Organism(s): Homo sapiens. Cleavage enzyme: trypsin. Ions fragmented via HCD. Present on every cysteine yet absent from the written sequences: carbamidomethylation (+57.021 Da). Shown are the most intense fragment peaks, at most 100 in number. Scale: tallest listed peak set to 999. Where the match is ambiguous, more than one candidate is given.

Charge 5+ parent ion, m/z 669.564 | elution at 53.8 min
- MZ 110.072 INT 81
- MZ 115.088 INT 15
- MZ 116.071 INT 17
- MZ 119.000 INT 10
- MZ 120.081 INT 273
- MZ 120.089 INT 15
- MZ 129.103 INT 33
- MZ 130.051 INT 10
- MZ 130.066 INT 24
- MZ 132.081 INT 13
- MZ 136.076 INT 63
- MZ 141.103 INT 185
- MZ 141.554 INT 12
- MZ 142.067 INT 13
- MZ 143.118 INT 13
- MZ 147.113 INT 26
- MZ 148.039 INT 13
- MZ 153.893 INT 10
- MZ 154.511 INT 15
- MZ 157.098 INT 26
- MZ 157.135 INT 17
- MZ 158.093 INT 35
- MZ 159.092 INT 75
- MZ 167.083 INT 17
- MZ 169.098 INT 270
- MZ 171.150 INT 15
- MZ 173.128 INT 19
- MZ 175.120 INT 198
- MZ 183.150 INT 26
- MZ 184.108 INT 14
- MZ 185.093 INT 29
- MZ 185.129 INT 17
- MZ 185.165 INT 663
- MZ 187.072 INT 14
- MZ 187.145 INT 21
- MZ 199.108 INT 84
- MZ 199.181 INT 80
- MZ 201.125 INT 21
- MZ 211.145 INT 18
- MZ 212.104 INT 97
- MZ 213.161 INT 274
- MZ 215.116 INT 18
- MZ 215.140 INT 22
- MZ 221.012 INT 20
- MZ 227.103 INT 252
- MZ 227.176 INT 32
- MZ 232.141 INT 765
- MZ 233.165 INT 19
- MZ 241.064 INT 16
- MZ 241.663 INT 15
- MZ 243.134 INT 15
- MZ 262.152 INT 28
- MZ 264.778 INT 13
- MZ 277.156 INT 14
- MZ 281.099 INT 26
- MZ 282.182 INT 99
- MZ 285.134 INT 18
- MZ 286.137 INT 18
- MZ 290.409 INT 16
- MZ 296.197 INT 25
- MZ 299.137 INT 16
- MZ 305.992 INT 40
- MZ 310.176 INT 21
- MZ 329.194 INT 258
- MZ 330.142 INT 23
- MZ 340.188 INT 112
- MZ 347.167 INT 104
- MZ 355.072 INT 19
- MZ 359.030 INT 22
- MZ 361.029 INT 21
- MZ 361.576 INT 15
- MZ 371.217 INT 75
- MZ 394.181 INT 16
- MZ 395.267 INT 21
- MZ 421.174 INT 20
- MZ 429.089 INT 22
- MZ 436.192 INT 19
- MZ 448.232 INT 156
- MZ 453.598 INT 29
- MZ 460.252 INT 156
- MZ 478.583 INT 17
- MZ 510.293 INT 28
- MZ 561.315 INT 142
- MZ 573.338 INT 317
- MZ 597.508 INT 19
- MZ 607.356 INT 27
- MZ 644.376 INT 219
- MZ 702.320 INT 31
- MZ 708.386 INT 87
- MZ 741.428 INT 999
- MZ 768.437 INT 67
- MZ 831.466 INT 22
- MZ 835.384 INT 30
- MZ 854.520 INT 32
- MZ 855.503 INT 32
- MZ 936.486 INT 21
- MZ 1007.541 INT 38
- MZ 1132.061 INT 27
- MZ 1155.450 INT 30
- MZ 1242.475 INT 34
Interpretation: VLLSLEHGLWAPNLHFHSPNPEIPALLDGR with an M+1 precursor
Match confidence: probable, 90%
Explained intensity: 76%
Source protein: Fatty acid synthase (FASN, P49327)
Order taken from the database: V1-L2, L3-E22
Peak annotations:
110.072,imm(H)
120.081,imm(F)
141.103,internal-AP-CO
157.098,internal-SP-CO
157.135,internal-AL-CO
158.093,y1-NH3
159.092,imm(W)
167.083,internal-SP-H2O
169.098,internal-AP
173.128,internal-LS-CO
175.120,y1
183.150,internal-IP-CO
184.108,internal-PN-CO
185.093,internal-SP
185.129,internal-AL
185.165,a2
199.108,internal-PE-CO
199.181,internal-LL-CO
201.125,internal-LS
211.145,internal-IP
212.104,internal-PN
213.161,b2
215.116,y2-NH3
215.140,internal-LE-CO
227.103,internal-PE
227.176,internal-LL
232.141,y2
243.134,internal-LE
282.182,internal-IPA
285.134,internal-HF
299.137,internal-SPN
330.142,y3-NH3
340.188,internal-PEI
347.167,y3
371.217,y7 2+
395.267,b4-H2O
460.252,y4
510.293,internal-PALLD
573.338,y5
644.376,y6
741.428,y7
854.520,y8